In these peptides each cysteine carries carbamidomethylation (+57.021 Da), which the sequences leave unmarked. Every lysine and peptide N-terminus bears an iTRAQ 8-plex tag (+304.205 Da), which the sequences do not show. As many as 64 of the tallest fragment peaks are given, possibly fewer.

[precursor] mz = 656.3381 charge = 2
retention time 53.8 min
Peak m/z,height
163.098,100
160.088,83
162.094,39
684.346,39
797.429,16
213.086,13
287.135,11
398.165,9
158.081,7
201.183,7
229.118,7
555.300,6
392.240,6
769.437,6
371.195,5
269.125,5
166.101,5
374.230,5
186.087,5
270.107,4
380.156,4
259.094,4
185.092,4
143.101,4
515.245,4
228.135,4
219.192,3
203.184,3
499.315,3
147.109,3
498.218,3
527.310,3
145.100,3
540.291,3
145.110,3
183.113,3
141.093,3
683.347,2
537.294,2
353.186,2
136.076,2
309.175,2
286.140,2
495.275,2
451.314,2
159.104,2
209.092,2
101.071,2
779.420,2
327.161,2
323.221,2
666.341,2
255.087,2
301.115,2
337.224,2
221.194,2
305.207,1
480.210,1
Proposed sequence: SYELPDGQV
Chance of being right: 0.95
PTMs: only the fixed ones; Elemental formula: C51[13C]7H90N13[15N]O20; Calculated mass: 1310.6661 Da; Precursor error: -3.4 ppm; Matched intensity: 22%; Bonds covered: 4 of 8; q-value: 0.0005; Peptide ends: one end was not made by the enzyme
Ions assigned: Imm-Q 101.07, Imm-Y 136.08, y2-H2O 228.14, y2-NH3 229.12, y3-NH3 286.14, b1 392.24, y5-NH3 498.22, y5 515.25, a2 527.31, b2-H2O 537.29, b2 555.30, b3-H2O 666.34, b3 684.35, a4 769.44, b4-H2O 779.42, b4 797.43

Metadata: Species sampled: Homo sapiens. Sample conditions: material: uterosacral ligament connective tissue. Protease: trypsin. Acquisition instrument: Q Exactive.